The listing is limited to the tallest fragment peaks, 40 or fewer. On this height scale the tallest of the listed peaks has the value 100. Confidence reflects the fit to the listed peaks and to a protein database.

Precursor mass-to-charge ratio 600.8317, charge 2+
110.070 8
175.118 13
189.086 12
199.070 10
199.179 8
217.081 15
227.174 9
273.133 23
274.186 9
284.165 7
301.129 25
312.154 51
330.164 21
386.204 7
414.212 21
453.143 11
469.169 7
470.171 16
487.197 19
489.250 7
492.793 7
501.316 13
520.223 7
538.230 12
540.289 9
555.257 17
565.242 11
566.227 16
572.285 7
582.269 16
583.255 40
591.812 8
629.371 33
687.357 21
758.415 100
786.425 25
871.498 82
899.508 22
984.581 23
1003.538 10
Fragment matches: 175.118 (y1 +R), 274.186 (y2 +V), 501.316 (y4 +NL), 629.371 (y5 +Q), 758.415 (y6 +E), 871.498 (y7 +L), 984.581 (y8 +L), 492.793 (y8²⁺), 217.081 (b2 +DT), 330.164 (b3 +L), 572.285 (b5 +LE), 199.070 (b2-H2O), 312.154 (b3-H2O), 189.086 (a2), 199.179 (int LL-CO), 227.174 (int LL)
Peptide call: DTLLEQNLVR
How sure: high
Intensity explained: 53%
Backbone bonds with an ion: 7 of 9
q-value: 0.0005
Measured neutral mass: 1199.649 Da
Cleavage: one end was not made by the enzyme
Stretches of unproven order: D1-T2, N7-L8

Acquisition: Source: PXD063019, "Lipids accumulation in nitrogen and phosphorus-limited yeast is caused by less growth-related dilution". The study's record names Yarrowia lipolytica and Rhodotorula toruloides. Experimental condition: strain: IFO0880; material: cells; method: label-free data-dependent acquisition, Orbitrap Fusion Lumos. enzyme=trypsin. Method used for fragmentation: HCD.